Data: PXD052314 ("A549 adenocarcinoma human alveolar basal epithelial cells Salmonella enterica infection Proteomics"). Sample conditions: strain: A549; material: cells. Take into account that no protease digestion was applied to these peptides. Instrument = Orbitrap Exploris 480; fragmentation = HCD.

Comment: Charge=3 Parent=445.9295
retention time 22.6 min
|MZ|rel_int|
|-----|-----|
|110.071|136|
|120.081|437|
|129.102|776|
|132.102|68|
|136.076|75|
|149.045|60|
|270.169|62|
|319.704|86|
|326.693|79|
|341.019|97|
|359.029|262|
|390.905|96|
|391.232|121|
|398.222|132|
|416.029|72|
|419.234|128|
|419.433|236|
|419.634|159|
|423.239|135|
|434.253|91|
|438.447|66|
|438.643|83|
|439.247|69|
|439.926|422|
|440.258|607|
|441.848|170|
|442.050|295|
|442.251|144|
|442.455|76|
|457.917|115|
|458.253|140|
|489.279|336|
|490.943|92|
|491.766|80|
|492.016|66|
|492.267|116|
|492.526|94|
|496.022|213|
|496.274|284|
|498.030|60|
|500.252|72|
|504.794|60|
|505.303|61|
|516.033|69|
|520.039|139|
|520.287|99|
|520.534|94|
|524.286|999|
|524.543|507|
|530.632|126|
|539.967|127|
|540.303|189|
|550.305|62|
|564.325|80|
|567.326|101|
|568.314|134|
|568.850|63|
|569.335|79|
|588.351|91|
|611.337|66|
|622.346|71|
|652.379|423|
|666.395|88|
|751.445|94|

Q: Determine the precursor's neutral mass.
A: It is 1334.767 Da, since (m/z − 1.00728) × 3 gives that value.

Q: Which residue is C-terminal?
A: Phenylalanine, i.e. F.

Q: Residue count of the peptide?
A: It has 12 residues.

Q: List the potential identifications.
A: {"QAKSVAVKTTRF": 0.99}

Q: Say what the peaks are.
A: 120.081 is immonium F | 326.693 is y5++ | 423.239 is y3 | 439.926 is prec-H2O+++ | 440.258 is prec-NH3+++ | 496.274 is y9-NH3++ | 504.794 is y9++ | 524.286 is y4 | 567.326 is b6-H2O | 568.314 is b6-NH3 | 568.850 is y10++ | 652.379 is y5 | 666.395 is b7-H2O | 751.445 is y6

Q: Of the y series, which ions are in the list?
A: y3, y4, y5, y6, y9 and y10.

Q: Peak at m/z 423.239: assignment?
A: m/z 423.239 is identified as y3, representing the last 3 residues (TRF), charge 1+.